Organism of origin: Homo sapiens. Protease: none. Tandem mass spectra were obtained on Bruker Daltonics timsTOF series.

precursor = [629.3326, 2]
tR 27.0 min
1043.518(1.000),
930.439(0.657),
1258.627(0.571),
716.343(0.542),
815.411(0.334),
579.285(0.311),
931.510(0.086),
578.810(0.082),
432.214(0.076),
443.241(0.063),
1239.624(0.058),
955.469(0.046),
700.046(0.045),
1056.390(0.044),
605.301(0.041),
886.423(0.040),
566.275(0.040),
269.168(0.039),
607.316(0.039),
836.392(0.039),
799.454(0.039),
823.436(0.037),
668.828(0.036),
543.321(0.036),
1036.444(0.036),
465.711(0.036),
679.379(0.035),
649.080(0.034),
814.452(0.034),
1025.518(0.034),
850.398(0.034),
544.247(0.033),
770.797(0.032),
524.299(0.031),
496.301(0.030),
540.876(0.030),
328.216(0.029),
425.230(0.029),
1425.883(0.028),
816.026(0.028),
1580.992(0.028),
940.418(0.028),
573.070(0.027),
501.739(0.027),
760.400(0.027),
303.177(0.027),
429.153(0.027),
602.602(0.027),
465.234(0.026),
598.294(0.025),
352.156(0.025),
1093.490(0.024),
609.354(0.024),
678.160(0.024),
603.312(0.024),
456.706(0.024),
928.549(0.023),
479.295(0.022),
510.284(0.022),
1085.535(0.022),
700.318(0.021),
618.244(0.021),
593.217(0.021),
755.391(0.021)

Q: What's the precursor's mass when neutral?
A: The value is 1256.651 Da, the product of (m/z − 1.00728) and 2.

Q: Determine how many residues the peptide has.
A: 10 residues long.

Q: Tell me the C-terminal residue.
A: R, arginine.

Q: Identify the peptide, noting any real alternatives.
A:
* TLIDVHFEQR [confident]

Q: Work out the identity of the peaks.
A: 303.177 -> y(2), 432.214 -> y(3), 579.285 -> y(4), 716.343 -> y(5), 815.411 -> y(6), 930.439 -> y(7), 465.711 -> y(7)^2, 1043.518 -> y(8), 578.810 -> y(9)^2, 328.216 -> b(3), 443.241 -> b(4), 679.379 -> b(6), 955.469 -> b(8), 456.706 -> y(7)-18^2, 1025.518 -> y(8)-18, 425.230 -> b(4)-18, 524.299 -> b(5)-18, 352.156 -> int(DVH)